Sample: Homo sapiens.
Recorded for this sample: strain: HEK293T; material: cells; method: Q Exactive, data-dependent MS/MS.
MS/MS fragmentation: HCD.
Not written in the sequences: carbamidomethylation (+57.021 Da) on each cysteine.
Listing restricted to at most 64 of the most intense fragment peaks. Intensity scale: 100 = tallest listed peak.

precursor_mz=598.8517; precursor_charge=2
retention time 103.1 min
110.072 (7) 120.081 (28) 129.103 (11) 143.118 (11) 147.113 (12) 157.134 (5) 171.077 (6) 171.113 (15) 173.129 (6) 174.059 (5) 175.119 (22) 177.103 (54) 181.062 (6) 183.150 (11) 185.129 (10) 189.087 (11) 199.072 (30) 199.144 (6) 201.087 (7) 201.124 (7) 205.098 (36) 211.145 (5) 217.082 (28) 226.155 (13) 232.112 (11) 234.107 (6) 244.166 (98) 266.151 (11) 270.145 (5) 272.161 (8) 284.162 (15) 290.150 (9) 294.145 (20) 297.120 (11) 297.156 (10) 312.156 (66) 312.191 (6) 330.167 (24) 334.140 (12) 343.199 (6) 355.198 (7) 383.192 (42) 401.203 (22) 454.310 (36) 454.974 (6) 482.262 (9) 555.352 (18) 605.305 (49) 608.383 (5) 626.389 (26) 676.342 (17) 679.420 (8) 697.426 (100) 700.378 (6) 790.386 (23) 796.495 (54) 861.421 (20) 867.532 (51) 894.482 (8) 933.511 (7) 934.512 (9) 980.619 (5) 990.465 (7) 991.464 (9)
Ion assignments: {"147.113": "y1", "244.166": "y2", "555.352": "y5", "626.389": "y6", "697.426": "y7", "796.495": "y8", "867.532": "y9", "980.619": "y10", "217.082": "b2", "330.167": "b3", "401.203": "b4", "129.103": "y1-H2O", "226.155": "y2-H2O", "608.383": "y6-H2O", "679.420": "y7-H2O", "199.072": "b2-H2O", "312.156": "b3-H2O", "383.192": "b4-H2O", "482.262": "b5-H2O", "189.087": "a2", "143.118": "internal-AV-CO", "157.134": "internal-IA-CO", "171.113": "internal-AV", "173.129": "internal-SI-CO", "183.150": "internal-PI-CO", "185.129": "internal-IA", "201.124": "internal-SI", "211.145": "internal-PI", "270.145": "internal-ATP", "272.161": "internal-SIA", "312.191": "internal-TPI", "343.199": "internal-VAAT"}
Likeliest peptide: ESIAVAATPIPK
Probability correct: 99%
Modified residues: none
Chemical formula: C54H93N13O17
Monoisotopic mass: 1195.6812 Da
Bonds covered: 8 of 11
Source protein: Dipeptidyl peptidase 1 (CTSC, P53634)
Precursor neutral mass: 1195.689 Da